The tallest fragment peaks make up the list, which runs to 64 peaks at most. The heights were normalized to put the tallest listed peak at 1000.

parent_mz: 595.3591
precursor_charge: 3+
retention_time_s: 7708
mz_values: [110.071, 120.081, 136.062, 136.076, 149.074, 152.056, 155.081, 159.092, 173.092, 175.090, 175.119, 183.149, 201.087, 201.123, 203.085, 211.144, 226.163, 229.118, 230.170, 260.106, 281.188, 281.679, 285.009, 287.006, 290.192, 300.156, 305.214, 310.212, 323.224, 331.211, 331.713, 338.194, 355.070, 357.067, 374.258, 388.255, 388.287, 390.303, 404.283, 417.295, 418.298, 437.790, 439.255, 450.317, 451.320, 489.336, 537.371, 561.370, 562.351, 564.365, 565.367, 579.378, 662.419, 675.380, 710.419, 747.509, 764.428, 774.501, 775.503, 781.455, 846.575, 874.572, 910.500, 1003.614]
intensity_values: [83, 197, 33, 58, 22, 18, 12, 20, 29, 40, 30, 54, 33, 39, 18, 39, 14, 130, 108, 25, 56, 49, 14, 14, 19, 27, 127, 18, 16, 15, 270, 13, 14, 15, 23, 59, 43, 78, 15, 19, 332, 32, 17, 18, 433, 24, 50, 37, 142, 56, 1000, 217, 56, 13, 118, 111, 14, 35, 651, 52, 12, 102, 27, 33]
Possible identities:
1) (tmtpro)-LFPIVEAMQK(tmtpro), 0.99
Mods: a TMTpro tag on the N-terminus and a TMTpro tag on K10
Calculated mass: 1783.0563 Da
Matched intensity: 79%
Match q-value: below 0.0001
Organism: Homo sapiens
Observed mass: 1783.055 Da
Peaks accounted for:
120.081 immonium F
173.092 internal EA-28
175.090 internal AM-28
183.149 internal PI-28
201.087 internal EA
201.123 internal VE-28
203.085 internal AM
211.144 internal PI
226.163 y(1)^2
229.118 internal VE
260.106 internal MQ
281.679 y(2)-17^2
290.192 y(2)^2
300.156 internal VEA
305.214 whole tag
310.212 internal PIV
390.303 a(1)
418.298 b(1)
439.255 internal PIVE
451.320 y(1)
537.371 a(2)
561.370 y(2)-18
562.351 y(2)-17
565.367 b(2)
579.378 y(2)
662.419 b(3)
675.380 y(9)-17^2
710.419 y(3)
747.509 a(4)
764.428 y(4)-17
775.503 b(4)
781.455 y(4)
846.575 a(5)
874.572 b(5)
910.500 y(5)
1003.614 b(6)

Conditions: The sample derives from Homo sapiens. Proteins were subjected to digestion with trypsin. Peptides were fragmented with HCD and the spectra were recorded on Orbitrap Exploris 480.